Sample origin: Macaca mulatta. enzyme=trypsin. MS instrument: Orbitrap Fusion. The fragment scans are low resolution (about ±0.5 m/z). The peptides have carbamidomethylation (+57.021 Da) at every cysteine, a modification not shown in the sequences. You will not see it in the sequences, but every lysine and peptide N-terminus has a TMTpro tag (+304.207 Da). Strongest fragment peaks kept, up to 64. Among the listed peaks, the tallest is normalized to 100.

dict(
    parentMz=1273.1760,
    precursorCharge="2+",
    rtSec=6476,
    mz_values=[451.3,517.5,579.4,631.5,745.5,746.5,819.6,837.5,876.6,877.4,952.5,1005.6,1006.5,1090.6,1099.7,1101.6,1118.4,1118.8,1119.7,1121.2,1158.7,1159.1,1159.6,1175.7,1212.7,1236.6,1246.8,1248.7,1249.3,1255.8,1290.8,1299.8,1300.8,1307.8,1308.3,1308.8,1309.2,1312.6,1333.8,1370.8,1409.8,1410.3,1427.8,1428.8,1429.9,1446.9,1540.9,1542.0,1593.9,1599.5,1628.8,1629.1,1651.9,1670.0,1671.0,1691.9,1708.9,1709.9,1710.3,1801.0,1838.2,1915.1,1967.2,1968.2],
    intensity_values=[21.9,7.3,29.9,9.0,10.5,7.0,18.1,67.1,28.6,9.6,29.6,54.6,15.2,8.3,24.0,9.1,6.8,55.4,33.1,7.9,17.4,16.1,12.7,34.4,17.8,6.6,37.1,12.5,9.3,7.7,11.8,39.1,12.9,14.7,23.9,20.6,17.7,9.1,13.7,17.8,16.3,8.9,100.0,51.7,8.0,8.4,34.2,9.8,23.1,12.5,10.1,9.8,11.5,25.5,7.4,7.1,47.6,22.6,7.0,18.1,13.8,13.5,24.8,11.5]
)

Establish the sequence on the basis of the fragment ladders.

With a charge of 2+, the precursor at m/z 1273.1760 amounts to 2544.337 Da as a neutral molecule.

From the C-terminus, the y series, with water plus one proton (19.018) as its origin:
y1 451.3: +432.3 = K(+304.21)
y(n) 579.4: +128.1 = possibly Q, or A + G
y(n) 837.5: +258.1 = a mass that would fit E + E
y(n) 952.5: +115.0 = D
y(n) 1099.7: +147.2 = F
y(n) 1212.7: +113.0 = L/I
y(n) 1299.8: +87.1 = S
y(n) 1370.8: +71.0 = A
y(n) 1427.8: +57.0 = G
y(n) 1540.9: +113.1 = L/I
y(n) 1670.0: +129.1 = E
y(n) 1801.0: +131.0 = M
y(n) 1915.1: +114.1 = N
Taking the last y ion from MH+ leaves 630.2 = a mass that would fit Y + Y, after taking off the terminal +304.21

b ladder (N-terminus first), start = proton (1.007):
b2 517.5: +516.5 = possibly D + P, or L/I + V, after taking off the terminal +304.21
b3 631.5: +114.0 = N
b4 745.5: +114.0 = N
b5 876.6: +131.1 = M
b6 1005.6: +129.0 = E
b7 1118.8: +113.2 = L/I
b8 1175.7: +56.9 = G
b9 1246.8: +71.1 = A
b10 1333.8: +87.0 = S
b11 1446.9: +113.1 = L/I
b12 1593.9: +147.0 = F
b13 1708.9: +115.0 = D
b15 1967.2: +258.3 = a mass that would fit E + E
Whole peptide (MH+, less water) minus the last b ion: 560.1 = possibly K(+304.21) + Q

Reading, N- to C-terminus: [516.5]NNMELGASLFD[258.3][128.1]K (unresolved stretches are given as masses). Any L could be I.

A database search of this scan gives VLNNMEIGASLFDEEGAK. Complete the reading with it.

516.5: [+304.2071]-VL, 516.360 by calculation
258.3: EE, 258.085 by calculation
128.1: GA, 128.059 by calculation
Its calculated mass is 2544.339 Da, and the precursor gives 2544.337.

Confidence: confident, 99%
Peaks accounted for:
ion	m/z
y1	451.3
b2	517.5
y3	579.4
b3	631.5
b4	745.5
y5-H2O	819.6
y5	837.5
b5	876.6
b5 13C	877.4
y6	952.5
b6	1005.6
b6 13C	1006.5
a7	1090.6
y7	1099.7
b7-NH3	1101.6
b7	1118.8
b7 13C	1119.7
b8-NH3	1158.7
b8	1175.7
y8	1212.7
b9	1246.8
y9	1299.8
y9 13C	1300.8
b10	1333.8
y10	1370.8
y11-H2O	1409.8
y11	1427.8
y11 13C	1428.8
b11	1446.9
y12	1540.9
y12 13C	1542.0
b12	1593.9
y13-H2O	1651.9
y13	1670.0
y13 13C	1671.0
b13-NH3	1691.9
b13	1708.9
b13 13C	1709.9
y14	1801.0
y15	1915.1
b15	1967.2
b15 13C	1968.2